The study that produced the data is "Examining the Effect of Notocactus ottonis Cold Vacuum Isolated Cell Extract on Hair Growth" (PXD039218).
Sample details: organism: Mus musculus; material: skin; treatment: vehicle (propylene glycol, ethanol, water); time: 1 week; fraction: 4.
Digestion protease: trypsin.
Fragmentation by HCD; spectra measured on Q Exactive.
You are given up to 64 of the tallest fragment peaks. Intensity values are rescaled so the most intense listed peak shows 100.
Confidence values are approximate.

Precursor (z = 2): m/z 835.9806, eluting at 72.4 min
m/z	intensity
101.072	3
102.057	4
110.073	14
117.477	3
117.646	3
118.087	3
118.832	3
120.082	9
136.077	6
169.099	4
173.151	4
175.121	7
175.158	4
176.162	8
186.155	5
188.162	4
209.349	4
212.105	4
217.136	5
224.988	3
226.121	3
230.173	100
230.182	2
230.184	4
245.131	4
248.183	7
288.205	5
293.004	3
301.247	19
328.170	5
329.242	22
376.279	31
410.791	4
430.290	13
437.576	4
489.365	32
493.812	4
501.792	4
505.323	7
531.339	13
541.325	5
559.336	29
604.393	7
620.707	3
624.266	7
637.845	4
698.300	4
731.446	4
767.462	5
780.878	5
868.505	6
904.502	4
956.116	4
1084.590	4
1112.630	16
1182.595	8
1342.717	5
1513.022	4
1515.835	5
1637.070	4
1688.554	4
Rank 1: (+229.16)-VTEPFTYDLK(+229.16)
Chance of being right: 99%
Elemental formula: C73[13C]8H125N13[15N]2O22 | Precursor mass error: +8.0 ppm | Cleavages seen: 8 of 9 | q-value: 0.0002 | From protein: Interferon-activable protein 204 (Ifi204, P0DOV2) | Location: 440-449 | Measured neutral mass: 1669.947 Da
Interpreted peaks:
230.173  whole tag
489.365  y2
376.279  y1
559.336  b3
329.242  b1
301.247  a1
1112.630  y7
531.339  a3
430.290  b2
120.082  imm(F)
1182.595  b8
604.393  y3
868.505  y5
136.077  imm(Y)
541.325  b3-H2O
217.136  int. PF-CO
1342.717  y9
767.462  y4
245.131  int. PF
904.502  b6
102.057  imm(E)